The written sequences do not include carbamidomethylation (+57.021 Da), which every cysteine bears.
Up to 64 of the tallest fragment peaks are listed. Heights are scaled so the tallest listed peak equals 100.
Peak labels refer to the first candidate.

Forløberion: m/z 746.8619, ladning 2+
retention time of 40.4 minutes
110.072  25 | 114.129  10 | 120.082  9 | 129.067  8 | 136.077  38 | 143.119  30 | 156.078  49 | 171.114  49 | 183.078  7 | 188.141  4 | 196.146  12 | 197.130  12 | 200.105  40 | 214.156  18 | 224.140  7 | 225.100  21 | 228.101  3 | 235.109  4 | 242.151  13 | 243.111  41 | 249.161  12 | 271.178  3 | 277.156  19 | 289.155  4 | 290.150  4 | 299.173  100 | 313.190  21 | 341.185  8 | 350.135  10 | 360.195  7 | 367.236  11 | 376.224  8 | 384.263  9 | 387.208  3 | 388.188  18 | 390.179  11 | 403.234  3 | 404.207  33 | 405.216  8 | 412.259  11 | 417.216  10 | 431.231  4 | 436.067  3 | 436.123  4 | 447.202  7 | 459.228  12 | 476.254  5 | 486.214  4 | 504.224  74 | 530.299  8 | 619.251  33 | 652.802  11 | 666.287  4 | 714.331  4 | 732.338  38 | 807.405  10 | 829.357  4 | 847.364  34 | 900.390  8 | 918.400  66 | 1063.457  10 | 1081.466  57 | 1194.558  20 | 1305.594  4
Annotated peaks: 110.072 -> immonium H; 120.082 -> immonium F; 136.077 -> immonium Y; 143.119 -> a2; 156.078 -> y1; 171.114 -> b2; 200.105 -> AQ internal; 214.156 -> QL-CO internal; 225.100 -> y2-H2O; 235.109 -> YA internal; 242.151 -> QL internal; 243.111 -> y2; 249.161 -> LY-CO internal; 271.178 -> a3; 277.156 -> LY internal; 299.173 -> b3; 313.190 -> AQL internal; 350.135 -> YAD internal; 384.263 -> a4; 390.179 -> y3; 405.216 -> QLY internal; 412.259 -> b4; 447.202 -> y4; 476.254 -> AQLY internal; 486.214 -> y5-H2O; 504.224 -> y5; 619.251 -> y6; 652.802 -> y12-H2O++; 714.331 -> y7-H2O; 732.338 -> y7; 829.357 -> y8-H2O; 847.364 -> y8; 900.390 -> y9-H2O; 918.400 -> y9; 1063.457 -> y10-H2O; 1081.466 -> y10; 1194.558 -> y11; 1305.594 -> y12-NH3
Rank 1: VAQLYADLDGGFSH
Conf.: high, 99%
Modified residues: none
Theoretical neutral mass: 1491.6994 Da
Intensity explained: 81%
Bond coverage: 12 of 13
Source protein: Lanosterol 14-alpha demethylase (CYP51A1, Q16850)
Protein positions: 229-242
Neutral mass: 1491.709 Da

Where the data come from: The sample was obtained from Homo sapiens. Fragmentation was done with HCD.